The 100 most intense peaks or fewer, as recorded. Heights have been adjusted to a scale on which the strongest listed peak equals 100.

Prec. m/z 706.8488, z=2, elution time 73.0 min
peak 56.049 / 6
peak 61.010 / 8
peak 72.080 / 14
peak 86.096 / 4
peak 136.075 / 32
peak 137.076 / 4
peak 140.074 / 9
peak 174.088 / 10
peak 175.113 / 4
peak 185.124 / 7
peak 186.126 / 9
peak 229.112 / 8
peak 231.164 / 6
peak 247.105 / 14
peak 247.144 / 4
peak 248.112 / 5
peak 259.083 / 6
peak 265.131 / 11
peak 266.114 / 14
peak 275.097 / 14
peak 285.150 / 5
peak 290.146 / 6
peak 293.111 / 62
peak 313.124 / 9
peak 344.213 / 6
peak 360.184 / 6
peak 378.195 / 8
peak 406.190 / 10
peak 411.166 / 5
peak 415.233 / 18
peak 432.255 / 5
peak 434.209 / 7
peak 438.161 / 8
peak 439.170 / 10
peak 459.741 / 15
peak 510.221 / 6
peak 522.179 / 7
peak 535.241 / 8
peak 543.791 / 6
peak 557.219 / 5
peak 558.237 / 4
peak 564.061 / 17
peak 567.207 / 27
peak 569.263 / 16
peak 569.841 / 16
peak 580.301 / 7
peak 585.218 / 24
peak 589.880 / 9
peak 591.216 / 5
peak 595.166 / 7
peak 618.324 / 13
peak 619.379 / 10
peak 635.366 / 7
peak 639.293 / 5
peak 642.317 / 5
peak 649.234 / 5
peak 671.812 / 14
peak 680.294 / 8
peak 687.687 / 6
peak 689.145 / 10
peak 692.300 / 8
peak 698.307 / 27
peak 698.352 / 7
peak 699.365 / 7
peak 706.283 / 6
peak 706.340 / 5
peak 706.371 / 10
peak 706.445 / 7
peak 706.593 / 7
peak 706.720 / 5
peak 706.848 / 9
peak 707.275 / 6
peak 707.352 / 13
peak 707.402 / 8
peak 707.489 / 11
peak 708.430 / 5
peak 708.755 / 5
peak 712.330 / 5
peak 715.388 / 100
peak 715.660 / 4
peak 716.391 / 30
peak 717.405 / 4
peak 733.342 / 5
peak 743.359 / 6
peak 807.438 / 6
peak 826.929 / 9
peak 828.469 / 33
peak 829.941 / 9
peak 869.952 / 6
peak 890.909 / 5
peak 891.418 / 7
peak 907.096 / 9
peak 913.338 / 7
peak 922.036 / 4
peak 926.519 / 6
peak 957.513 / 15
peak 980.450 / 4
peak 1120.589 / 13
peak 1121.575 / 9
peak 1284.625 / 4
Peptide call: EYYEIPWGSLR, 99%
Formula: C67H93N15O19
Explained intensity: 46%
Bond coverage: 7 of 10
Precursor neutral mass: 1411.683 Da
Identified fragments:
86.10	imm(L/I)
136.08	imm(Y)
275.10	b(2)-H2O
293.11	b(2)
415.23	y(4)-NH3
432.26	y(4)
438.16	b(3)-H2O
557.22	a(4)
567.21	b(4)-H2O
569.26	internal-YYEI
585.22	b(4)
618.32	y(5)
642.32	y(10)++
680.29	b(5)-H2O
698.31	b(5)
698.35	y(6)-NH3
706.85	precursor++
707.35	precursor++ M+1
715.39	y(6)
716.39	y(6) M+1
828.47	y(7)
957.51	y(8)
1120.59	y(9)

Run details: Sample from Morus alba. The sample: material: suspension culture cells; extract: total protein, phenol extraction, tryptic digest; time: 72 h. Digestion was done with trypsin. Acquisition: CID on 6550 iFunnel Q-TOF LC/MS.